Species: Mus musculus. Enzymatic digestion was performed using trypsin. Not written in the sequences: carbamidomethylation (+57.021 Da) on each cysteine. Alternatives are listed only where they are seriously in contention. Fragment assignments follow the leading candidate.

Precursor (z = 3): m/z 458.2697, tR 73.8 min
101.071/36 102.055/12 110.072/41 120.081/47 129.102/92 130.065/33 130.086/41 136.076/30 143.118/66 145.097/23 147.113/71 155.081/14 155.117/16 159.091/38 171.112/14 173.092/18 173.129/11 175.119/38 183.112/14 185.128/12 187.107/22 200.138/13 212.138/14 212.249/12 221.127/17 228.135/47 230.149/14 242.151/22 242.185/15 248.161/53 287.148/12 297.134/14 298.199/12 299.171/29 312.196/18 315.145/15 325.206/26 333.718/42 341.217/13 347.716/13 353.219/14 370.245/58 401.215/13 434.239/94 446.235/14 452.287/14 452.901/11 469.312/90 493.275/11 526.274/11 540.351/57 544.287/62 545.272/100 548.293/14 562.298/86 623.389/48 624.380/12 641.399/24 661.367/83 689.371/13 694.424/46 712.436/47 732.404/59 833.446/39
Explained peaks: 101.07 [Imm-Q]; 129.10 [y1-H2O]; 130.09 [y1-NH3]; 143.12 [internal VA-CO]; 145.10 [internal AT-CO]; 147.11 [y1]; 155.08 [internal AT-H2O]; 159.09 [Imm-W]; 171.11 [internal VA]; 173.09 [internal AT]; 200.14 [internal QV-CO]; 228.14 [internal QV]; 230.15 [y2-H2O]; 242.15 [internal LQ]; 242.19 [b2]; 248.16 [y2]; 287.15 [internal QW-CO]; 299.17 [internal QVA]; 312.20 [b6-H2O^2]; 315.15 [internal QW]; 341.22 [internal LQV]; 347.72 [b7-H2O^2]; 353.22 [b3-NH3]; 370.25 [b3]; 434.24 [y3]; 452.29 [b4-NH3]; 469.31 [b4]; 493.28 [y9-H2O^2]; 540.35 [b5]; 544.29 [y4-H2O]; 545.27 [y4-NH3]; 562.30 [y4]; 623.39 [b6-H2O]; 641.40 [b6]; 661.37 [y5]; 694.42 [b7-H2O]; 712.44 [b7]; 732.40 [y6]; 833.45 [y7]
Possible peptides:
#1 KLQVATAVQWTK	firm
PTMs: none
Intensity explained: 76%
Bond coverage: 10 of 11
From protein: Integrin alpha-5 (Itga5, P11688)
Location: 983-994
Species: Mus musculus
Order not shown by the fragments: K1-L2